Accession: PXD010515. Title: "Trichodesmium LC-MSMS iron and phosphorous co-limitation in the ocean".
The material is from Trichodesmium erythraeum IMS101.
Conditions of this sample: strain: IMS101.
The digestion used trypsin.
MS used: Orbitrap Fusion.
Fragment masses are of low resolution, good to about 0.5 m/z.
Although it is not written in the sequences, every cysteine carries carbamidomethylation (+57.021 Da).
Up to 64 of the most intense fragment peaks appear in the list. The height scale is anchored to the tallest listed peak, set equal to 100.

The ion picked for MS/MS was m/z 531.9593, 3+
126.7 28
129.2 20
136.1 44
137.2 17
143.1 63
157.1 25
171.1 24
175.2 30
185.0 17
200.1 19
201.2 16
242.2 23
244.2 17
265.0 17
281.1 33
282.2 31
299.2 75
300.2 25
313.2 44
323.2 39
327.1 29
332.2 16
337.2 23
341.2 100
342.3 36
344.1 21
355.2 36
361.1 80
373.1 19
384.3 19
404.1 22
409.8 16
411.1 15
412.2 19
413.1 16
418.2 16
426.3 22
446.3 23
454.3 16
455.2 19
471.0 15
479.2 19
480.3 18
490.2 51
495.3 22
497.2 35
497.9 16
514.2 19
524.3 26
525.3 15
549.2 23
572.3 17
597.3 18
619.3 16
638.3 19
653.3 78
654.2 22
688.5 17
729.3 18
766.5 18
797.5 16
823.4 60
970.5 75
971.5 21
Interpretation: VILQAVFGLYEGER
Probability correct: 0.95
PTMs: none | Theoretical neutral mass: 1592.8562 Da | Precursor mass error: -0.1 ppm | Share of listed intensity explained: 32% | Bonds covered: 8 of 13 | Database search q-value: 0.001 | Residues whose order the peaks leave open: V1-Q4, A5-V6, G12-E13
Labelled peaks:
immonium Y 136.1
y1-H2O 157.1
y1 175.2
y3-NH3 344.1
y3 361.1
y7^2+ 412.2
a4 426.3
b4 454.3
y4 490.2
y5 653.3
y5 M+1 654.2
y6 766.5
y7 823.4
y8 970.5
y8 M+1 971.5